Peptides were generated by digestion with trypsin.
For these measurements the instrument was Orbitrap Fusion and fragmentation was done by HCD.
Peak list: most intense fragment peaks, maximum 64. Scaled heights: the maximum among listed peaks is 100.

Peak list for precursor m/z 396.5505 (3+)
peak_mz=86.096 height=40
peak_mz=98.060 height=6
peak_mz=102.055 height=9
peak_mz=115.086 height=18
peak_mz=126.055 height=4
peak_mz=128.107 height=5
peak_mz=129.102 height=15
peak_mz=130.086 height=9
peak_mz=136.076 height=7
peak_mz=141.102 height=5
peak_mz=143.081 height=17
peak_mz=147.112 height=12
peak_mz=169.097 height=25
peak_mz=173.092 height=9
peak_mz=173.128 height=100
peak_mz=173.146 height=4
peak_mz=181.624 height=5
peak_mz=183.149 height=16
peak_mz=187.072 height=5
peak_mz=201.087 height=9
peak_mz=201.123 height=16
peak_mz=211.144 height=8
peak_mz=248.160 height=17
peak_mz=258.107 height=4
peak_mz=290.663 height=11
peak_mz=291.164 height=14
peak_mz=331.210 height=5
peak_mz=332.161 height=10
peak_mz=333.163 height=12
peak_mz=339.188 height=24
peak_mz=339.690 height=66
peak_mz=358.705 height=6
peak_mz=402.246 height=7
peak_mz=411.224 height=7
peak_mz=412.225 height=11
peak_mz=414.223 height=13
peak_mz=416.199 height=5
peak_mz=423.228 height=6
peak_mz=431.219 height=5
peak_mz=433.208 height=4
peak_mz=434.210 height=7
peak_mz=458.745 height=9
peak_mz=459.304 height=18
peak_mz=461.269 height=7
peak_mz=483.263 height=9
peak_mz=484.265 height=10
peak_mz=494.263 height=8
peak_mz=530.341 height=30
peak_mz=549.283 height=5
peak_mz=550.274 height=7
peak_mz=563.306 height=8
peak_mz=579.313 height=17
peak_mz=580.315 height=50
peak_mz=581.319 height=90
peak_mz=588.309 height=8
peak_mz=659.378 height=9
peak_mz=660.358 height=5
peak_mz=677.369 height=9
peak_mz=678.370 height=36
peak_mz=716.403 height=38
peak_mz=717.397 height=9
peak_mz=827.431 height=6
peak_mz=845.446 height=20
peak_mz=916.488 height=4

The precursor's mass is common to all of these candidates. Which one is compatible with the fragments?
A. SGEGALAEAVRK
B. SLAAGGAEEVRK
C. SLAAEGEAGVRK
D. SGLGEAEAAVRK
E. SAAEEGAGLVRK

The answer is C. A count of matched b and y ions gives 1 for A, 8 for B, 12 for C, 1 for D and 1 for E.

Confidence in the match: secure
Fragment annotation: imm(L/I) (86.096), imm(E) (102.055), y1-H2O (129.102), y1-NH3 (130.086), y1 (147.112), a2 (173.128), b2 (201.123), AEG internal (258.107), y7^2+ (358.705), y8-H2O^2+ (414.223), y8^2+ (423.228), y9^2+ (458.745), y4 (459.304), y10^2+ (494.263), y5 (530.341), y6 (659.378), y7 (716.403), y8-H2O (827.431), y8 (845.446), y9 (916.488)